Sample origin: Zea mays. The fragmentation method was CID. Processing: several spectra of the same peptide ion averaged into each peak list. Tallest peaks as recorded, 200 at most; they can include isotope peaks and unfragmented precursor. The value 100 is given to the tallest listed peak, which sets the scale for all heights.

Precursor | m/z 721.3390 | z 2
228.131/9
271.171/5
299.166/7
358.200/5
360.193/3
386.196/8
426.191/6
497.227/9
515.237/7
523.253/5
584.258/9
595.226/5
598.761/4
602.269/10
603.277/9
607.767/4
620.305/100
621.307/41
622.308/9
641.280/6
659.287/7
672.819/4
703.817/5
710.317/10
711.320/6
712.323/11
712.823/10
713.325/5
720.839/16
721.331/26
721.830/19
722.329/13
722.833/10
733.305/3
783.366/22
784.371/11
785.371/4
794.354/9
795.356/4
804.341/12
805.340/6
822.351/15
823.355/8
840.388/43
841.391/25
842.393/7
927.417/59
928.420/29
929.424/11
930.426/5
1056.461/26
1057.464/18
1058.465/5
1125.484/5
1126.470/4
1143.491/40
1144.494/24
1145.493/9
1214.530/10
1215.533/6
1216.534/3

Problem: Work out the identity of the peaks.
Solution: 228.13: b3, 271.17: a4, 299.17: b4, 358.20: a5, 360.19: y3, 386.20: b5, 497.23: b6-H2O, 515.24: b6, 523.25: y4, 584.26: b7-H2O, 598.76: y11-H2O 2+, 602.27: b7, 607.77: y11 2+, 620.31: y5, 621.31: y5 iso1, 622.31: y5 iso2, 641.28: b8-H2O, 659.29: b8, 712.32: p-H2O 2+, 712.82: p-H2O 2+ iso1, 713.33: p-H2O 2+ iso2, 721.33: p 2+, 721.83: p 2+ iso1, 722.33: p 2+ iso2, 722.83: p 2+ iso3, 783.37: y6, 784.37: y6 iso1, 785.37: y6 iso2, 794.35: a9, 795.36: a9 iso1, 804.34: b9-H2O, 805.34: b9-H2O iso1, 822.35: b9, 823.36: b9 iso1, 840.39: y7, 841.39: y7 iso1, 842.39: y7 iso2, 927.42: y8, 928.42: y8 iso1, 929.42: y8 iso2, 930.43: y8 iso3, 1056.46: y9, 1057.46: y9 iso1, 1058.47: y9 iso2, 1125.48: y10-H2O, 1126.47: y10-NH3, 1143.49: y10, 1144.49: y10 iso1, 1145.49: y10 iso2, 1214.53: y11, 1215.53: y11 iso1, 1216.53: y11 iso2

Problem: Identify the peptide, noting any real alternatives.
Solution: GGLASESGYPYQGR [0.99]

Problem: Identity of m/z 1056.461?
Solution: You are looking at y9 at m/z 1056.461, which corresponds to the last 9 residues (ESGYPYQGR), charge 1+.

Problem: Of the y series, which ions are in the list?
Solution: y3, y4, y5, y6, y7, y8, y9, y10 and y11.